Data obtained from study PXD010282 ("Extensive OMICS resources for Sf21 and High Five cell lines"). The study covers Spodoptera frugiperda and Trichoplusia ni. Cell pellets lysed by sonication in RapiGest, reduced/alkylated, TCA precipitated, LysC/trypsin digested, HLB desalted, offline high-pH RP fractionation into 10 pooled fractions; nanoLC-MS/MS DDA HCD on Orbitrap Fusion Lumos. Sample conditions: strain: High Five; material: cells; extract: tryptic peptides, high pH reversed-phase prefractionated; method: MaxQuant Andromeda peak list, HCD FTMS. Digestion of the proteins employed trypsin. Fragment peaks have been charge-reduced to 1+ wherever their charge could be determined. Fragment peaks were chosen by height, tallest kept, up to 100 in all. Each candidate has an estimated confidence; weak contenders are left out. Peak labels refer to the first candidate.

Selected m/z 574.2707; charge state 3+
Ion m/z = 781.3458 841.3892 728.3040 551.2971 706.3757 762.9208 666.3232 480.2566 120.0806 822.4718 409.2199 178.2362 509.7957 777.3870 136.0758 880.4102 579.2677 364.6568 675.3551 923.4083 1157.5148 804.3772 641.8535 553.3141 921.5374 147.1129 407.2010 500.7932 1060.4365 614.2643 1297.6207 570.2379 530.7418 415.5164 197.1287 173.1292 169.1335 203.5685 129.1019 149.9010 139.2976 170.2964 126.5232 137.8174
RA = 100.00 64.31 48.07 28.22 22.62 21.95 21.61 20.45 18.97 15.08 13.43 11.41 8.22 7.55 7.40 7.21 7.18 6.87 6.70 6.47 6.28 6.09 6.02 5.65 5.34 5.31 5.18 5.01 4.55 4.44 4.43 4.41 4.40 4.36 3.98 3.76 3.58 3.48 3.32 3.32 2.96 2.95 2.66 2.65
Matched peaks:
y3 409.2199
y4 480.2566
y5 551.2971
y6 666.3232
y7 781.3458
y8 880.4102
b5 614.2643
b6 728.3040
b6++ 364.6568
b7 841.3892
b7-CH4SO 777.3870
imm. F 120.0806
Interpretation: SM[Oxidation]EHINLVDDAASFR
Confidence: 0.99
Lower-ranked matches: none found
Formula: C72H113N21O26S | Precursor mass error: +0.9 ppm | Bonds covered: 8 of 14 | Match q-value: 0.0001 | Protein match: Sentrin-specific protease 1-like (LOC113493062, A0A7E5VED1)